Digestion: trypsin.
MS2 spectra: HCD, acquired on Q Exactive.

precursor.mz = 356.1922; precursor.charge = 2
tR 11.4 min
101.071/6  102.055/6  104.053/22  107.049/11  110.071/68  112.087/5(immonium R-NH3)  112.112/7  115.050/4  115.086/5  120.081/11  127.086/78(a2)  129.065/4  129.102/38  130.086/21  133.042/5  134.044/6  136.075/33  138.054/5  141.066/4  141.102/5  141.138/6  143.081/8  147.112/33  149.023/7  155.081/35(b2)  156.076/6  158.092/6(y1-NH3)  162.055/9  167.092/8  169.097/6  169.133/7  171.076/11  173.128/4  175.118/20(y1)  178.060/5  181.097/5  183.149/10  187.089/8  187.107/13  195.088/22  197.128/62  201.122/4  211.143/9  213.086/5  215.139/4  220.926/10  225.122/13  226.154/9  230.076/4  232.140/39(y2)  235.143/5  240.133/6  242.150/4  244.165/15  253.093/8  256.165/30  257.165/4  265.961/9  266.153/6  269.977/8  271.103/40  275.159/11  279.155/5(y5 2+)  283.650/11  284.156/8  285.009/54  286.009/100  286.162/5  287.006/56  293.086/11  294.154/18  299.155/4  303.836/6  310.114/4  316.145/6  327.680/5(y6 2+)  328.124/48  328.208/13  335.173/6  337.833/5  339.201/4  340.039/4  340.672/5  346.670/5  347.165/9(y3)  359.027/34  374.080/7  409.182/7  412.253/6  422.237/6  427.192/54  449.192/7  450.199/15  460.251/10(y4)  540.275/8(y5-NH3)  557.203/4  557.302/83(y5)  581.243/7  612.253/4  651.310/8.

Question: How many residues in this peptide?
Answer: The peptide is 7 residues long.

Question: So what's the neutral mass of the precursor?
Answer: 710.370 Da [(m/z − 1.00728) × 2].

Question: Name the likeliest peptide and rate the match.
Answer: GPPLDGR
How sure: 99%

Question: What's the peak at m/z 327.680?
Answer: Ion y6 2+ is the peak at m/z 327.680: the last 6 residues (PPLDGR), charge 2+.

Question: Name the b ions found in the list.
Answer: b2.

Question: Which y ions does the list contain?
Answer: y1, y2, y3, y4, y5 and y6.

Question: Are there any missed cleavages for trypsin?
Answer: Missed sites: 0.